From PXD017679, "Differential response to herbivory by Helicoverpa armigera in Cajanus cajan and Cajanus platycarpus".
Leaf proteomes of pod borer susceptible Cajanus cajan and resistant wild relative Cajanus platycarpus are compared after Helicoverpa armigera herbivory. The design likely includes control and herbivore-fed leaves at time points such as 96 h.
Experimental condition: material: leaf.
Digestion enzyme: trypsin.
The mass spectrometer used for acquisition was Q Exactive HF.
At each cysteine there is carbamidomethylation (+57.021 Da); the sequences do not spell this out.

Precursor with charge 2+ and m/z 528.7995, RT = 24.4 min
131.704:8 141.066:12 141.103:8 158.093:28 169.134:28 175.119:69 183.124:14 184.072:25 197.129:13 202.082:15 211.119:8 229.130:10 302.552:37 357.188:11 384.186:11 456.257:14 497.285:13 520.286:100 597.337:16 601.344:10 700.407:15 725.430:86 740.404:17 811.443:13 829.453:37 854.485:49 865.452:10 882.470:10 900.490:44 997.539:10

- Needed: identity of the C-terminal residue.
  R, that is, arginine.

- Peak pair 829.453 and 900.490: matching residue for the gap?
  The residue matching the gap of 71.037 is alanine (A), residue mass 71.037.

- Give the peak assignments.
  158.093 y_1-NH3, 175.119 y_1, 211.119 b_2-NH3, 229.130 y_2-NH3, 357.188 b_3, 456.257 b_4, 520.286 p-NH3 2+, 601.344 y_6, 700.407 y_7, 740.404 b_7, 811.443 b_8, 829.453 y_8, 865.452 b_9-NH3, 900.490 y_9

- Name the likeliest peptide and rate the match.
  {"RAEVLGNAAR": "99%"}

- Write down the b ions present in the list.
  b3, b4, b7 and b8.

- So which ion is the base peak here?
  The m/z 520.286 peak is p-NH3 2+, meaning the whole peptide after loss of ammonia.

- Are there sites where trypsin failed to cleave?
  1, namely after R1.

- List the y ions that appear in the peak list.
  y1, y6, y7, y8 and y9.